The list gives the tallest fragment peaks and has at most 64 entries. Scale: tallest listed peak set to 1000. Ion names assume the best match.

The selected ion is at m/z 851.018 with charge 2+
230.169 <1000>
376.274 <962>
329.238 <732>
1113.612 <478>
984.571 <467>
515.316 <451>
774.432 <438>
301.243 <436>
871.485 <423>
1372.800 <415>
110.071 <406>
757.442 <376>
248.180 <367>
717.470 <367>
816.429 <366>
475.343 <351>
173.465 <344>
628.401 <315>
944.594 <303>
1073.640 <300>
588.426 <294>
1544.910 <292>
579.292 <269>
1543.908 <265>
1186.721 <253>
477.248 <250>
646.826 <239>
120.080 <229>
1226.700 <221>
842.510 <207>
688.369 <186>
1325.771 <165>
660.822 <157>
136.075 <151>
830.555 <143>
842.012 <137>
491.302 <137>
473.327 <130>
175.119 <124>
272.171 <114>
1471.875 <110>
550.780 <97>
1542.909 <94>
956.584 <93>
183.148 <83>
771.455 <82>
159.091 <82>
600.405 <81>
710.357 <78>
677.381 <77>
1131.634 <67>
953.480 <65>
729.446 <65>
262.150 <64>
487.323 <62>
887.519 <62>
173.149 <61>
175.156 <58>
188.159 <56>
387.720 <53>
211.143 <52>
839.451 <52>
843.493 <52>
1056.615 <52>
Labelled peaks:
m/z 376.274: y1 +K[+229.1629]
m/z 475.343: y2 +V
m/z 588.426: y3 +I
m/z 717.470: y4 +E
m/z 830.555: y5 +I
m/z 944.594: y6 +N
m/z 1073.640: y7 +E
m/z 1186.721: y8 +L
m/z 1372.800: y9 +W
m/z 329.238: b1 +[+229.1629]-V
m/z 515.316: b2 +W
m/z 628.401: b3 +L
m/z 757.442: b4 +E
m/z 871.485: b5 +N
m/z 984.571: b6 +I
m/z 1113.612: b7 +E
m/z 1226.700: b8 +I
m/z 1325.771: b9 +V
m/z 1056.615: y7-NH3
m/z 301.243: a1
m/z 487.323: a2
m/z 600.405: a3
m/z 729.446: a4
m/z 843.493: a5
m/z 842.012: precursor-H2O^2
m/z 842.510: precursor-NH3^2
m/z 159.091: Imm-W
m/z 230.169: intact tag
Hits:
#1 [+229.1629]-VWLENIEIVK[+229.1629], probability 0.99
PTMs: a TMT 6/10/11-plex tag on the N-terminus and a TMT 6/10/11-plex tag on K10
Molecular formula: C75[13C]8H135N15[15N]2O20
Calculated monoisotopic mass: 1700.0278 Da
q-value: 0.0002
Protein's organism: Chaetomium thermophilum
Another precursor seems to contribute: [+229.1629]-ESLEQHFGYVFPLPWDK[+229.1629] [z=3] - y2 491.302, y3 677.381, b4 688.369, y4 774.432, b5 816.429, y5 887.519, b6 953.480, y7 1131.634

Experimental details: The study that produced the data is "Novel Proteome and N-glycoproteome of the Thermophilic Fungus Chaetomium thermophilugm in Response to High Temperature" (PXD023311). Sample organism: Thermochaetoides thermophila. The sample: strain: CGMCC 3.17990; material: mycelium; medium: CCM medium; time: 3 days growth; temperature: 30, 50 and 55 °C mixed in one TMT set; fraction: 10. Proteins were subjected to digestion with trypsin. Instrument: Q Exactive Plus; fragmentation: HCD.